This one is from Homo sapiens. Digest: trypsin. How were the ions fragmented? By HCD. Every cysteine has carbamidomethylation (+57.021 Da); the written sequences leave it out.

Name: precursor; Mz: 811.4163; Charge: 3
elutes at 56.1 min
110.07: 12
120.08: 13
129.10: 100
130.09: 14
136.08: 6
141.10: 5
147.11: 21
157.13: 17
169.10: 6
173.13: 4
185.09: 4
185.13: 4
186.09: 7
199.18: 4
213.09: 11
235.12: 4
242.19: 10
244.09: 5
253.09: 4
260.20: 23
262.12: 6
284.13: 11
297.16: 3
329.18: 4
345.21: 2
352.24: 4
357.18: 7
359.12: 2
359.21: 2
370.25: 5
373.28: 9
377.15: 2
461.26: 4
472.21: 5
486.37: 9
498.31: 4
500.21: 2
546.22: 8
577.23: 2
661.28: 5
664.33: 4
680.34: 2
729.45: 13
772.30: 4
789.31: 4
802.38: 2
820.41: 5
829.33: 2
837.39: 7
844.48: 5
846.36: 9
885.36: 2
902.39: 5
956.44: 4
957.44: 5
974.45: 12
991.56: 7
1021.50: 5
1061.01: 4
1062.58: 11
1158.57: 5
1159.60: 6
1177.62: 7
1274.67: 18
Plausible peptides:
1. ALKGQFNFDHPDAFDNELILK (very strong)
Molecular formula: C112H166N28O33
Matched intensity: 77%
Cleavages seen: 14 of 20
Protein match: Uridine-cytidine kinase 2 (UCK2, Q9BZX2)
Position in protein: 76-96
Fragment ions: 110.07 is immonium H | 120.08 is immonium F | 129.10 is y1-H2O | 130.09 is y1-NH3 | 147.11 is y1 | 157.13 is a2 | 185.09 is internal PD-CO | 185.13 is b2 | 186.09 is internal GQ | 213.09 is internal PD | 235.12 is internal HP | 242.19 is y2-H2O | 244.09 is internal NE | 253.09 is internal DH | 260.20 is y2 | 262.12 is internal FN | 284.13 is internal PDA | 352.24 is b4-H2O | 357.18 is internal NEL | 359.12 is internal DNE | 370.25 is b4 | 373.28 is y3 | 377.15 is internal NFD | 461.26 is internal KGQF | 472.21 is internal DNEL | 486.37 is y4 | 498.31 is b5 | 546.22 is internal PDAFD | 729.45 is y6 | 844.48 is y7 | 991.56 is y8 | 1021.50 is b9 | 1062.58 is y9 | 1158.57 is b10 | 1159.60 is y10-H2O | 1177.62 is y10 | 1274.67 is y11